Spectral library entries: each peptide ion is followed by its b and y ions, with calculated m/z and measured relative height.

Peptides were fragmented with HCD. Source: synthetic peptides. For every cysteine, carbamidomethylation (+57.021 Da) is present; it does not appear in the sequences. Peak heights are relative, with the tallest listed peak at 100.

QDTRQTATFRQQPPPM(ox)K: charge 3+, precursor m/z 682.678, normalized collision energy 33
  m/z: 147.113 Int.: 10 = y1
  m/z: 244.093 Int.: 3 = b2
  m/z: 294.148 Int.: 2 = y2
  m/z: 391.201 Int.: 7 = y3
  m/z: 488.254 Int.: 27 = y4
  m/z: 585.307 Int.: 12 = y5
  m/z: 603.305 Int.: 6 = b10 2+
  m/z: 658.843 Int.: 4 = y11 2+
  m/z: 667.334 Int.: 6 = b11 2+
  m/z: 709.366 Int.: 3 = y12 2+
  m/z: 731.363 Int.: 100 = b12 2+
  m/z: 779.890 Int.: 15 = b13 2+
  m/z: 828.416 Int.: 7 = b14 2+
  m/z: 876.942 Int.: 3 = b15 2+
  m/z: 950.460 Int.: 13 = b16 2+

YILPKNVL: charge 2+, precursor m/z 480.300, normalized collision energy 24
  m/z: 132.102 Int.: 10 = y1
  m/z: 231.170 Int.: 1 = y2
  m/z: 277.155 Int.: 78 = b2
  m/z: 285.684 Int.: 1 = y5 2+
  m/z: 342.226 Int.: 11 = y6 2+
  m/z: 345.213 Int.: 2 = y3
  m/z: 365.218 Int.: 1 = b6 2+
  m/z: 390.239 Int.: 15 = b3
  m/z: 398.768 Int.: 1 = y7 2+
  m/z: 414.753 Int.: 3 = b7 2+
  m/z: 473.308 Int.: 4 = y4
  m/z: 487.292 Int.: 1 = b4
  m/z: 570.361 Int.: 78 = y5
  m/z: 683.445 Int.: 100 = y6
  m/z: 729.429 Int.: 6 = b6
  m/z: 796.529 Int.: 6 = y7
  m/z: 828.498 Int.: 14 = b7

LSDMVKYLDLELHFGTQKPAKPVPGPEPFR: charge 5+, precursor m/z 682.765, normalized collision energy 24
  m/z: 175.119 Int.: 3 = y1
  m/z: 201.123 Int.: 24 = b2
  m/z: 210.124 Int.: 3 = y3 2+
  m/z: 316.150 Int.: 9 = b3
  m/z: 323.171 Int.: 27 = y5 2+
  m/z: 400.208 Int.: 100 = y7 2+
  m/z: 419.240 Int.: 31 = y3
  m/z: 431.243 Int.: 24 = y12 3+
  m/z: 447.191 Int.: 4 = b4
  m/z: 473.942 Int.: 3 = y13 3+
  m/z: 475.754 Int.: 1 = b8 2+
  m/z: 498.269 Int.: 6 = y9 2+
  m/z: 516.628 Int.: 1 = y14 3+
  m/z: 533.268 Int.: 5 = b9 2+
  m/z: 546.259 Int.: 7 = b5
  m/z: 548.283 Int.: 5 = y4
  m/z: 550.310 Int.: 3 = y15 3+
  m/z: 562.317 Int.: 3 = y10 2+
  m/z: 569.318 Int.: 2 = y16 3+
  m/z: 589.810 Int.: 2 = b10 2+
  m/z: 597.835 Int.: 2 = y11 2+
  m/z: 618.340 Int.: 9 = y17 3+
  m/z: 621.650 Int.: 1 = b16 3+
  m/z: 645.336 Int.: 14 = y5
  m/z: 646.362 Int.: 57 = y12 2+
  m/z: 664.027 Int.: 26 = y18 3+
  m/z: 674.354 Int.: 20 = b6
  m/z: 701.721 Int.: 18 = y19 3+
  m/z: 707.035 Int.: 3 = b18 3+
  m/z: 710.409 Int.: 6 = y13 2+
  m/z: 739.385 Int.: 5 = b19 3+
  m/z: 744.736 Int.: 10 = y20 3+
  m/z: 774.438 Int.: 8 = y14 2+
  m/z: 779.403 Int.: 5 = b13 2+
  m/z: 782.430 Int.: 5 = y21 3+
  m/z: 799.410 Int.: 22 = y7
  m/z: 837.417 Int.: 5 = b7
  m/z: 852.937 Int.: 3 = b14 2+
  m/z: 853.473 Int.: 3 = y16 2+
  m/z: 858.467 Int.: 4 = y23 3+
  m/z: 871.137 Int.: 33 = b23 3+
  m/z: 922.495 Int.: 8 = b25 3+
  m/z: 931.971 Int.: 3 = b16 2+
  m/z: 950.502 Int.: 3 = b8
  m/z: 995.531 Int.: 4 = y9
  m/z: 995.536 Int.: 4 = y18 2+
  m/z: 996.001 Int.: 7 = b17 2+
  m/z: 1060.048 Int.: 4 = b18 2+
  m/z: 1065.529 Int.: 9 = b9
  m/z: 1307.655 Int.: 4 = b11

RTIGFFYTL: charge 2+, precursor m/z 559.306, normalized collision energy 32
  m/z: 132.102 Int.: 19 = y1
  m/z: 233.150 Int.: 46 = y2
  m/z: 258.156 Int.: 1 = b2
  m/z: 371.240 Int.: 2 = b3
  m/z: 396.213 Int.: 1 = y3
  m/z: 428.262 Int.: 6 = b4
  m/z: 493.758 Int.: 5 = b8 2+
  m/z: 575.330 Int.: 45 = b5
  m/z: 722.398 Int.: 100 = b6
  m/z: 885.462 Int.: 66 = b7
  m/z: 986.509 Int.: 14 = b8

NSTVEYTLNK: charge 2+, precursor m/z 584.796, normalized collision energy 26
  m/z: 147.113 Int.: 10 = y1
  m/z: 202.082 Int.: 54 = b2
  m/z: 261.156 Int.: 22 = y2
  m/z: 303.130 Int.: 10 = b3
  m/z: 374.240 Int.: 10 = y3
  m/z: 402.198 Int.: 4 = b4
  m/z: 433.735 Int.: 6 = y7 2+
  m/z: 484.258 Int.: 3 = y8 2+
  m/z: 527.774 Int.: 2 = y9 2+
  m/z: 531.241 Int.: 4 = b5
  m/z: 638.351 Int.: 44 = y5
  m/z: 767.393 Int.: 100 = y6
  m/z: 795.352 Int.: 2 = b7
  m/z: 866.462 Int.: 91 = y7
  m/z: 967.509 Int.: 79 = y8
  m/z: 1054.542 Int.: 10 = y9

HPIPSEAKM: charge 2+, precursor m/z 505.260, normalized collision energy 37
  m/z: 150.058 Int.: 18 = y1
  m/z: 235.119 Int.: 100 = b2
  m/z: 278.153 Int.: 36 = y2
  m/z: 331.663 Int.: 7 = y6 2+
  m/z: 348.203 Int.: 53 = b3
  m/z: 349.190 Int.: 18 = y3
  m/z: 430.735 Int.: 4 = b8 2+
  m/z: 445.256 Int.: 3 = b4
  m/z: 478.233 Int.: 7 = y4
  m/z: 532.288 Int.: 12 = b5
  m/z: 565.265 Int.: 9 = y5
  m/z: 661.330 Int.: 28 = b6
  m/z: 662.318 Int.: 96 = y6
  m/z: 732.367 Int.: 24 = b7
  m/z: 775.402 Int.: 8 = y7
  m/z: 860.462 Int.: 3 = b8
  m/z: 872.455 Int.: 16 = y8

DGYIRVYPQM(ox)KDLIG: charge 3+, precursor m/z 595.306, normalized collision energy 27
  m/z: 173.056 Int.: 7 = b2
  m/z: 189.123 Int.: 18 = y2
  m/z: 303.156 Int.: 2 = b5 2+
  m/z: 336.119 Int.: 13 = b3
  m/z: 352.690 Int.: 5 = b6 2+
  m/z: 434.222 Int.: 6 = b7 2+
  m/z: 459.242 Int.: 33 = y8 2+
  m/z: 482.748 Int.: 3 = b8 2+
  m/z: 540.773 Int.: 3 = y9 2+
  m/z: 545.329 Int.: 6 = y5
  m/z: 546.777 Int.: 5 = b9 2+
  m/z: 605.304 Int.: 20 = b5
  m/z: 620.295 Int.: 2 = b10 2+
  m/z: 668.358 Int.: 8 = y11 2+
  m/z: 684.342 Int.: 4 = b11 2+
  m/z: 692.365 Int.: 8 = y6
  m/z: 704.373 Int.: 31 = b6
  m/z: 724.900 Int.: 25 = y12 2+
  m/z: 741.856 Int.: 58 = b12 2+
  m/z: 798.398 Int.: 100 = b13 2+
  m/z: 806.432 Int.: 9 = y13 2+
  m/z: 820.423 Int.: 3 = y7
  m/z: 854.940 Int.: 4 = b14 2+
  m/z: 867.436 Int.: 68 = b7
  m/z: 917.476 Int.: 16 = y8
  m/z: 1092.547 Int.: 4 = b9
  m/z: 1239.583 Int.: 4 = b10